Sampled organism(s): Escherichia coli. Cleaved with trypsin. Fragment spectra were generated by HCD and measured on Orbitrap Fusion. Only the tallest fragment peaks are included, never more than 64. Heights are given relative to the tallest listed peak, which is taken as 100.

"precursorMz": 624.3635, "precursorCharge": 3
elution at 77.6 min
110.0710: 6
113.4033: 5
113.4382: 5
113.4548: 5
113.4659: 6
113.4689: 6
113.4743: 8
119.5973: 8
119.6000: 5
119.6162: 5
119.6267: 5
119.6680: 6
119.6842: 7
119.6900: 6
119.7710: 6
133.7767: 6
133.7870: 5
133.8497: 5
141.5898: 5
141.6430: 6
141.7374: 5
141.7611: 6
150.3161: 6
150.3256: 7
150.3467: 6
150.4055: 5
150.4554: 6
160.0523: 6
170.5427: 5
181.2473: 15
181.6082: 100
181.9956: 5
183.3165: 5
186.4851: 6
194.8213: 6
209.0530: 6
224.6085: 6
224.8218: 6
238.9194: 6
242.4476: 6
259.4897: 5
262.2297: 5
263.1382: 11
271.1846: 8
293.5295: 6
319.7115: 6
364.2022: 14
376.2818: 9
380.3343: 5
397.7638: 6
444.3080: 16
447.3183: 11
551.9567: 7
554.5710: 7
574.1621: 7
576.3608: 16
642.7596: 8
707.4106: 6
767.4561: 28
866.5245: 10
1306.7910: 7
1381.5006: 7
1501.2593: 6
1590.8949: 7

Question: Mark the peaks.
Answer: 376.2818 = y1 +K(tmt), 447.3183 = y2 +A, 576.3608 = y3 +E, 444.3080 = b2 +(tmt)-TL, 767.4561 = b5 +PPE, 866.5245 = b6 +V

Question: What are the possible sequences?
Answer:
* (tmt)-TLPPEVMANIEAK(tmt): 99%

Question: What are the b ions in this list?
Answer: b2, b5 and b6.

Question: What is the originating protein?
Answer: Oligopeptide transport system permease protein OppB (oppB, P0AFH4), residues 40 to 52.

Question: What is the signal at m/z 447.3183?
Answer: The ion y2 gives the peak at m/z 447.3183; it corresponds to the last 2 residues (AK), charge 1+.